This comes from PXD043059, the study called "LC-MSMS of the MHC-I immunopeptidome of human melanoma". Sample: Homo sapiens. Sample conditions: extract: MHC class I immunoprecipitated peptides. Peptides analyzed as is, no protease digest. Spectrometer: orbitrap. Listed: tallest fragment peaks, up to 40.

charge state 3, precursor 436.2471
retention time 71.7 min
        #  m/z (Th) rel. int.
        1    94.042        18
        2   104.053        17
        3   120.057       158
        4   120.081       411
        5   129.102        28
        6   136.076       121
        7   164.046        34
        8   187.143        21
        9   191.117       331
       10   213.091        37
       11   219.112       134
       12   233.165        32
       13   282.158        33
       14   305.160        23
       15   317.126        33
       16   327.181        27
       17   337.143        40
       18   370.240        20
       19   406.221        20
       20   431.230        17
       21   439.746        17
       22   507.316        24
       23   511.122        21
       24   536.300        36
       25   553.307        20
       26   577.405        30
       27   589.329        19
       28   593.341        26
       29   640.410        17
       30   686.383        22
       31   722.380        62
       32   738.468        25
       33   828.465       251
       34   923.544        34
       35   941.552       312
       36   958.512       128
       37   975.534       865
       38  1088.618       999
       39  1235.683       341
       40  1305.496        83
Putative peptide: AFLPREAVTRF (99%)
Molecular formula: C61H95N17O15
Monoisotopic mass: 1305.7194 Da
Error: +0.1 ppm
Share of listed intensity explained: 70%
Protein: Nucleolar protein 4 (NOL4, O94818)
Neutral mass: 1305.719 Da
Annotated peaks: 593.341 y5; 722.380 y6; 439.746 y7++; 975.534 y8; 1088.618 y9; 1235.683 y10; 219.112 b2; 305.160 y2-NH3; 431.230 y7-NH3++; 958.512 y8-NH3; 536.300 y9-NH3++; 191.117 a2; 553.307 internal-PREAV; 120.081 Imm-F